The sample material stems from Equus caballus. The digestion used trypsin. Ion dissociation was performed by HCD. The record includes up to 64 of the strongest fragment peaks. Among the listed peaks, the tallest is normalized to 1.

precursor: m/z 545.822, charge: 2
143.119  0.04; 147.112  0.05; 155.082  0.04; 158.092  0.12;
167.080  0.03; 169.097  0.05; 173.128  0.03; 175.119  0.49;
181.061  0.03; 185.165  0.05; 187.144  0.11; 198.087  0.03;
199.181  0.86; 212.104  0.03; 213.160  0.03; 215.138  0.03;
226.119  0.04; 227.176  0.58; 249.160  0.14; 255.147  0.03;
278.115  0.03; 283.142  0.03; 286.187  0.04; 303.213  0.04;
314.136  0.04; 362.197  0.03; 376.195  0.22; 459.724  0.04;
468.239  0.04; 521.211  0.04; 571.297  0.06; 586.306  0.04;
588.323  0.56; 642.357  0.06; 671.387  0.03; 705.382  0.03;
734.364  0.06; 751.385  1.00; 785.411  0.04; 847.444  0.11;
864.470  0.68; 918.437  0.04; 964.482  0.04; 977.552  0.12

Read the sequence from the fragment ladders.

The precursor appears at m/z 545.822 with charge 2+; its neutral mass is 1089.629 Da.

y series (read from the C-terminus; start 19.018, water plus a proton):
y1 175.119: +156.101 = R
y2 303.213: +128.094 = K
y ion 588.323: +285.110 = a stretch that the mass alone does not identify
y ion 751.385: +163.062 = Y
y ion 864.470: +113.085 = L/I
y ion 977.552: +113.082 = L/I
From the final y ion to the whole peptide (MH+): 113.08 = L/I

Reading, N- to C-terminus: LLLY(285.110 Da)KR (unresolved stretches are given as masses). Mass does not tell L from I, so L stands for either.

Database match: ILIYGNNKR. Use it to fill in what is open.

285.110 = GNN (calculated 285.107)
Calculated mass 1089.629 Da; observed 1089.629 Da.

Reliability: confident
Assignments:
- 158.09: y1-NH3
- 175.12: y1
- 199.18: a2
- 227.18: b2
- 286.19: y2-NH3
- 303.21: y2
- 376.20: y6++
- 571.30: y5-NH3
- 588.32: y5
- 734.36: y6-NH3
- 751.39: y6
- 847.44: y7-NH3
- 864.47: y7
- 977.55: y8